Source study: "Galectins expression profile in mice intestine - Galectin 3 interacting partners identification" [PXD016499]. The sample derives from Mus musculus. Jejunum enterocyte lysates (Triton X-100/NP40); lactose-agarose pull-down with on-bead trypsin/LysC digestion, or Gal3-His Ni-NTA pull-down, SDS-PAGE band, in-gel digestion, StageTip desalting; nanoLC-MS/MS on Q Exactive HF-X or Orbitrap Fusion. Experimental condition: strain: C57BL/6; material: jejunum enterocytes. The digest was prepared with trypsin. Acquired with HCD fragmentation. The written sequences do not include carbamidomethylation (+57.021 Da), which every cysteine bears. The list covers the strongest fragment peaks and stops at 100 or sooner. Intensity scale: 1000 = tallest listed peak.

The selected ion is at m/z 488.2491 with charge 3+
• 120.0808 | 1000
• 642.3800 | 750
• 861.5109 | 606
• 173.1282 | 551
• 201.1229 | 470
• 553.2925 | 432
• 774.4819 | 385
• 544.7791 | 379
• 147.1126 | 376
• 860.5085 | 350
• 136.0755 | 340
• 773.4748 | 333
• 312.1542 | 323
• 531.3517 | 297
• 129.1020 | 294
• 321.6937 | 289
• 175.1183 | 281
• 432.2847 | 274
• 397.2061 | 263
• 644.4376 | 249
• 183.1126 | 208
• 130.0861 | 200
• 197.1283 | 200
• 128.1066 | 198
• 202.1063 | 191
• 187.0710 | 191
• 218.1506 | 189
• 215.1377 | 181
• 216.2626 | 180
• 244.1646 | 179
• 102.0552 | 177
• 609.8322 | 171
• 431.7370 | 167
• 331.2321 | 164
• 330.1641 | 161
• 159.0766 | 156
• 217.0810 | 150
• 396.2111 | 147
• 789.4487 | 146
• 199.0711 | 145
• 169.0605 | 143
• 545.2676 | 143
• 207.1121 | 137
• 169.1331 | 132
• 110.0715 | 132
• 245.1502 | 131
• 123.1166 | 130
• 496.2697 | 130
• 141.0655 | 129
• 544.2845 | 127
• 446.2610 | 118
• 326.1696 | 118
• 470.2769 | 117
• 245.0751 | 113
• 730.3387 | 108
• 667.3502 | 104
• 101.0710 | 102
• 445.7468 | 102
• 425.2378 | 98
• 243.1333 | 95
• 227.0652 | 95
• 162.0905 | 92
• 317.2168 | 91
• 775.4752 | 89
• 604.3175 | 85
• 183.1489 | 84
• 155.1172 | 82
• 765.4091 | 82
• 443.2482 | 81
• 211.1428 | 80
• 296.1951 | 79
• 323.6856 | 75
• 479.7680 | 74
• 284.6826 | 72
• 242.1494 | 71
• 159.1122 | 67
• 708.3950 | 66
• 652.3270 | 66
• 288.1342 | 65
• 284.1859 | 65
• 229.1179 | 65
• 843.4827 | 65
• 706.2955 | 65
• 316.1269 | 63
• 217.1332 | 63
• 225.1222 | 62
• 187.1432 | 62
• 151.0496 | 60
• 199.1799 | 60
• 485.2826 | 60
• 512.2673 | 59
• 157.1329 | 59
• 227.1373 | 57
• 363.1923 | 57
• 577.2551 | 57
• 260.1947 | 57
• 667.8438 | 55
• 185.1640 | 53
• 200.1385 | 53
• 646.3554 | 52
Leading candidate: EDIQSVMTEVRR
Estimated confidence: 99%
Mods: none
Elemental formula: C59H103N19O22S
Mass error: +0.6 ppm
Cleavages seen: 6 of 11
Organism: Mus musculus
Neutral mass: 1461.725 Da
Order taken from the database: Q4-S5, M7-R11
Peaks accounted for: 101.0710 [immonium Q]; 102.0552 [a1]; 175.1183 [y1]; 217.0810 [a2]; 227.0652 [b2-H2O]; 245.0751 [b2]; 330.1641 [a3]; 396.2111 [y6²⁺]; 445.7468 [y7²⁺]; 544.2845 [y9-H2O²⁺]; 544.7791 [y9-NH3²⁺]; 553.2925 [y9²⁺]; 609.8322 [y10²⁺]; 667.3502 [y11²⁺]
Looks chimeric with: LSEIVTLAK (2+, m/z 487.30): 147.1126 [y1]; 201.1229 [b2]; 218.1506 [y2]; 331.2321 [y3]; 443.2482 [b4]; 531.3517 [y5]; 773.4748 [y7]; 860.5085 [y8]